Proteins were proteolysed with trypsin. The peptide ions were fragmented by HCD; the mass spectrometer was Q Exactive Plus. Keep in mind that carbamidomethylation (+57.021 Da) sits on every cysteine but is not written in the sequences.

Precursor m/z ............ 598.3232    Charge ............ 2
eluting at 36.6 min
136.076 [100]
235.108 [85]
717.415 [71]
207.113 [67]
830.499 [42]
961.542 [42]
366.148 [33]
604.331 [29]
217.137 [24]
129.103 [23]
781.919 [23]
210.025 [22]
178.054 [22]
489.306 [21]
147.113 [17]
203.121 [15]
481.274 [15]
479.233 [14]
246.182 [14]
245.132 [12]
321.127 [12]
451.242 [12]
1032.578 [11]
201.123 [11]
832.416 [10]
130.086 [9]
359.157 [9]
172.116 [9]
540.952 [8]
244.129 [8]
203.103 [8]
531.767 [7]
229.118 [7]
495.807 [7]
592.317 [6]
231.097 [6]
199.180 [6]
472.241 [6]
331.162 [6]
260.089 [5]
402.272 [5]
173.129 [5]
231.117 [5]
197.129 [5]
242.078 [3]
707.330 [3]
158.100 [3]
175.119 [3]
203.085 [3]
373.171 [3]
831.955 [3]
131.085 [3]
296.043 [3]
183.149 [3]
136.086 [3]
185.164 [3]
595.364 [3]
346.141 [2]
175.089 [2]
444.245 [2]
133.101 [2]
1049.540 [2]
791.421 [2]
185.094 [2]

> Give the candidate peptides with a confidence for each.
YAMILDSGVVK 99%

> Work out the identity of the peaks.
ion	m/z
y1-H2O	129.103
y1-NH3	130.086
immonium Y	136.076
y1	147.113
AM-CO internal	175.089
LD-CO internal	201.123
AM internal	203.085
a2	207.113
MI-CO internal	217.137
LD internal	229.118
b2	235.108
DSG-H2O internal	242.078
SGV internal	244.129
MI internal	245.132
y2	246.182
DSG internal	260.089
DSGV internal	359.157
b3	366.148
LDSG internal	373.171
y4	402.272
b4	479.233
y9^2	481.274
y5	489.306
b5	592.317
y6	604.331
y7	717.415
y8	830.499
y9	961.542
y10	1032.578
b10	1049.540

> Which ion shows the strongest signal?
m/z 136.076 is labelled immonium Y, which refers to the immonium ion of tyrosine.

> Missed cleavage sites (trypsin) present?
Missed cleavages: none.

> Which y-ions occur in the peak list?
y1, y2, y4, y5, y6, y7, y8, y9 and y10.

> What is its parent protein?
Thioredoxin domain-containing protein (prdx5, Q54N76), residues 140 to 150.